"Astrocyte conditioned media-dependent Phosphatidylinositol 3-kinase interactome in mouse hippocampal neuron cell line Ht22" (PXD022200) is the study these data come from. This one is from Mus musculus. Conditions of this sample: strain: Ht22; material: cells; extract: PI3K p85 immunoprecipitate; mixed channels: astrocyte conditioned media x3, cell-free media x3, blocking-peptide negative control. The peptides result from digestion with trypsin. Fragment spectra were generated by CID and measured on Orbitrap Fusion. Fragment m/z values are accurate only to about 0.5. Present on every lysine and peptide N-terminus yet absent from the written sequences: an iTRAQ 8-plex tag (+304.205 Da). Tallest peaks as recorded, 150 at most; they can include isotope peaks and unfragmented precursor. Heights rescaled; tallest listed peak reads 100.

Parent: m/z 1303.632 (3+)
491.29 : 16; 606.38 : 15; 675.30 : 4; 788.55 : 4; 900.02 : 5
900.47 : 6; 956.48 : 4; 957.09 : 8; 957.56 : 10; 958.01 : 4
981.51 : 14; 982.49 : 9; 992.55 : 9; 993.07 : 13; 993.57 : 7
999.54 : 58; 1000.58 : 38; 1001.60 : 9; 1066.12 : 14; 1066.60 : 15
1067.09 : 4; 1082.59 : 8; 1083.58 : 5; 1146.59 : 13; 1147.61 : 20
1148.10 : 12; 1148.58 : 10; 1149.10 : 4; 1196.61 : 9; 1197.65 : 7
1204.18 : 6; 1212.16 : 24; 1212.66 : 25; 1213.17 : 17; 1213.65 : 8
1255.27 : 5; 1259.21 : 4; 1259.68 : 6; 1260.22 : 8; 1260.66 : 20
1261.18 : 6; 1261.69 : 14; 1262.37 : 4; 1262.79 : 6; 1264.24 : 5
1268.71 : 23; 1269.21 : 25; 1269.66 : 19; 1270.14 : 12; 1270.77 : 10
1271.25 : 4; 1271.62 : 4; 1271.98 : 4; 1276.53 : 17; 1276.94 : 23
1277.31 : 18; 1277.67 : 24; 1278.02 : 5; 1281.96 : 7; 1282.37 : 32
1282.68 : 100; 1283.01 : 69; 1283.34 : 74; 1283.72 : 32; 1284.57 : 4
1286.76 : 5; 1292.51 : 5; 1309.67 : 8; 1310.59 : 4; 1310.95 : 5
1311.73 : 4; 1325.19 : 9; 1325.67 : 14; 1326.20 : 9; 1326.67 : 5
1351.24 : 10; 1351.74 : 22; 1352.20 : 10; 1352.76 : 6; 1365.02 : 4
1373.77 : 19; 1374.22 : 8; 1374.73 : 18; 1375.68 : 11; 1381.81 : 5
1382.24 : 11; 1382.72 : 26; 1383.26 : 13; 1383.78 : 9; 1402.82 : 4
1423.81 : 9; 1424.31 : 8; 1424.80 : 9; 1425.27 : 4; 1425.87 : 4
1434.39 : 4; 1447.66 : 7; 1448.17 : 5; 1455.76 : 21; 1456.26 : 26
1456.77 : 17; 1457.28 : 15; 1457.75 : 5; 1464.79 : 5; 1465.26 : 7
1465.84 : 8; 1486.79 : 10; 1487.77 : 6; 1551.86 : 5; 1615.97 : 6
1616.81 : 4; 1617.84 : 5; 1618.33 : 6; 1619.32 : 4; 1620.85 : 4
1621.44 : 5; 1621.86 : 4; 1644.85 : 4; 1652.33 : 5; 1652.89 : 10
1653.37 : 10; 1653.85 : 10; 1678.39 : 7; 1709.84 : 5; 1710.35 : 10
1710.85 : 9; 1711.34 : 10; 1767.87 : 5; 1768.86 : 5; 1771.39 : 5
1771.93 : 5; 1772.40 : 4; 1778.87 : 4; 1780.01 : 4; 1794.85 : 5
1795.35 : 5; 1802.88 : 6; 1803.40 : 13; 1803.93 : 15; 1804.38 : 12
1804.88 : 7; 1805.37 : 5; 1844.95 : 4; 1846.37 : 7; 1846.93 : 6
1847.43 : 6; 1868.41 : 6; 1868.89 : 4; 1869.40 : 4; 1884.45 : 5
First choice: ADN[Deamidated]NFNKEQQNAFYEILNM[Oxidation]PNLNEEQR 45%; else ADNNFN[Deamidated]KEQQNAFYEILNM[Oxidation]PNLNEEQR 10%; else ADNNFNKEQQN[Deamidated]AFYEILNM[Oxidation]PNLNEEQR 10%; else ADNNFNKEQ[Deamidated]QNAFYEILNM[Oxidation]PNLNEEQR 10%
Source protein: Immunoglobulin G-binding protein A (spa, P38507)
What each peak is under the best match:
999.54  y8
1000.58  y8+i
1212.16  b15²⁺
1268.71  b16²⁺
1455.76  b19²⁺ or y21-H2O²⁺
1260.66  y10
1147.61  b14²⁺
1373.77  y11
491.29  b2
1803.93  b25²⁺
606.38  b3
1066.12  b13²⁺
1325.67  b17²⁺
981.51  b6
1146.59  y9
1382.24  b18²⁺
1486.79  y12
992.55  b12²⁺
982.49  b6+i
957.09  b11²⁺
1487.77  y12+i
1615.97  y13
1709.84  y25²⁺
1617.84  b22²⁺
1652.33  y24²⁺
1464.79  y21²⁺
1616.81  y13+i
1780.01  y14+i
788.55  y6
675.30  y5
1778.87  y14